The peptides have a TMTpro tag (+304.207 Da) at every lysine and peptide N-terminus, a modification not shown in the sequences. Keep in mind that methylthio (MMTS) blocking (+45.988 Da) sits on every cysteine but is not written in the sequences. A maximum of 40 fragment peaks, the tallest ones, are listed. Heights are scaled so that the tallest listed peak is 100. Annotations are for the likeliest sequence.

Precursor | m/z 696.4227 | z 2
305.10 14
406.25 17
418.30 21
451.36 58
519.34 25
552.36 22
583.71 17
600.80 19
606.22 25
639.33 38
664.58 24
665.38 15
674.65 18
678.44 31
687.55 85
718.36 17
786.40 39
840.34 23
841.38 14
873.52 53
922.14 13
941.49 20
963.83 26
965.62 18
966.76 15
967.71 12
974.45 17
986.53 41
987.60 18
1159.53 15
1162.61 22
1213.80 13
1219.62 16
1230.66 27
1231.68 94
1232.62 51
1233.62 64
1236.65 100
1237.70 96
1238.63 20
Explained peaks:
- 451.36: y1 +K
- 552.36: y2 +T
- 639.33: y3 +S
- 786.40: y4 +F
- 873.52: y5 +S
- 986.53: y6 +L
- 406.25: b1 +T
- 519.34: b2 +L
- 606.22: b3 +S
- 840.34: b5 +FS
- 941.49: b6 +T
- 687.55: prec-H2O²⁺
- 841.38: b5 iso1
- 987.60: y6 iso1
Proposed sequence: TLSFSTK (99%)
PTMs: only the fixed ones
Calculated mass: 1390.8317 Da
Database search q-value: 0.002
From protein: Kinesin-like protein KIF26B (KIF26B, Q2KJY2)
Position in protein: 1755-1761
Precursor neutral mass: 1390.831 Da

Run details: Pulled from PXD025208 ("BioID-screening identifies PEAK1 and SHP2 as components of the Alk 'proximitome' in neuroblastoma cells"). The sample material stems from Homo sapiens. The protease here was trypsin. MS/MS on Orbitrap Fusion Lumos, fragmentation by CID. Expect fragment mass errors of up to 0.5 m/z.